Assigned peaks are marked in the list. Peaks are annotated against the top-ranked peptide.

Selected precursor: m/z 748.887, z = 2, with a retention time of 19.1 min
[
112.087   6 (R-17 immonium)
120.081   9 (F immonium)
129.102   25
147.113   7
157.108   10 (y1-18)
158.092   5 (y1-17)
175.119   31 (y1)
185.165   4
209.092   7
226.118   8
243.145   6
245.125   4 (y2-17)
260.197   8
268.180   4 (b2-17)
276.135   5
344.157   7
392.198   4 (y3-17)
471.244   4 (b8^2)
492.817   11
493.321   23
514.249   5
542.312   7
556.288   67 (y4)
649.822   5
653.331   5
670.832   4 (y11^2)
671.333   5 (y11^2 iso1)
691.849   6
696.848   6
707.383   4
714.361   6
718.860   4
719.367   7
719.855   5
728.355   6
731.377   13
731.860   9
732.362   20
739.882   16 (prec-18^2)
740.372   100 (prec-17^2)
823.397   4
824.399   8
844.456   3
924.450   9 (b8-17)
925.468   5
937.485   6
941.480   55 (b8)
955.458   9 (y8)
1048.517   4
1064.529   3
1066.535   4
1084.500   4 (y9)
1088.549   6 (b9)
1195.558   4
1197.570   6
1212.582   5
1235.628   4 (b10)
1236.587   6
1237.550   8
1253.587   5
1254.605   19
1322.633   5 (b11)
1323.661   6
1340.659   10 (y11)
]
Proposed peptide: RKQELNGDFFSR (confidence 99%)
PTMs: none; Chemical formula: C65H101N21O20; Theoretical neutral mass: 1495.7532 Da; Explained intensity: 54%; Bond coverage: 7 of 11; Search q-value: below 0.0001; Source protein: Putative SAM-dependent methyltransferase (Amuc_1821, B2UN28)

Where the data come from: Sample species: Akkermansia muciniphila ATCC BAA-835. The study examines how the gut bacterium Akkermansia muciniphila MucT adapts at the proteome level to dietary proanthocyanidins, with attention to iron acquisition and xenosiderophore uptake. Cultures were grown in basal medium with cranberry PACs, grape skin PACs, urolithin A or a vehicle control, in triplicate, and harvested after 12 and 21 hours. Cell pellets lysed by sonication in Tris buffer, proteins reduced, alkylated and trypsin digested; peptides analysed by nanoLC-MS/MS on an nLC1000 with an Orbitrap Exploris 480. Sample conditions: strain: MucT (ATCC BAA-835); material: cells; medium: basal medium; treatment: vehicle control; time: 21 h. Digestion of the proteins employed trypsin. Instrument = Orbitrap Exploris 480; fragmentation = HCD.